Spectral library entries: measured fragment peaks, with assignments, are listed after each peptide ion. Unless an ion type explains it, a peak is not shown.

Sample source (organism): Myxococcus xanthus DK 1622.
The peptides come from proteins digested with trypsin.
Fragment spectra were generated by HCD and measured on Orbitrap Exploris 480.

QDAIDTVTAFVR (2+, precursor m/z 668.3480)
274.186 10 y2
297.119 11 b3-H2O
315.130 33 b3
411.186 10 b4-NH3
492.289 12 y4
593.343 30 y5
659.343 86 precursor-H2O 2+
692.411 25 y6
793.464 35 y7
908.483 100 y8
1021.567 29 y9
1092.609 28 y10
Estimated confidence: 99%

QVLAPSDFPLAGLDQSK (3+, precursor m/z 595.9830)
282.180 8 LAP internal
300.119 35 PSD internal
324.192 29 b3-NH3
341.217 11 b3
344.197 8 y3-H2O
362.203 12 y3
371.158 8 APSD internal
394.246 13 b4-H2O
395.233 10 b4-NH3
412.254 19 b4
447.189 11 PSDF internal
464.759 54 y9 2+
477.229 18 y4
590.321 12 y5
647.336 87 y6
687.858 10 y13 2+
693.355 28 b7-H2O
711.371 45 b7
718.375 100 y7
814.439 15 y8-NH3
831.453 41 y8
840.426 17 b8-H2O
858.437 60 b8
928.516 58 y9
Estimated confidence: 99%

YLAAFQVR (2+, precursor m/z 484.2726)
257.161 23 y2-NH3
277.155 19 b2
348.192 5 b3
402.247 4 y3
549.316 13 y4
620.353 22 y5
691.390 100 y6
804.474 13 y7
Estimated confidence: 99%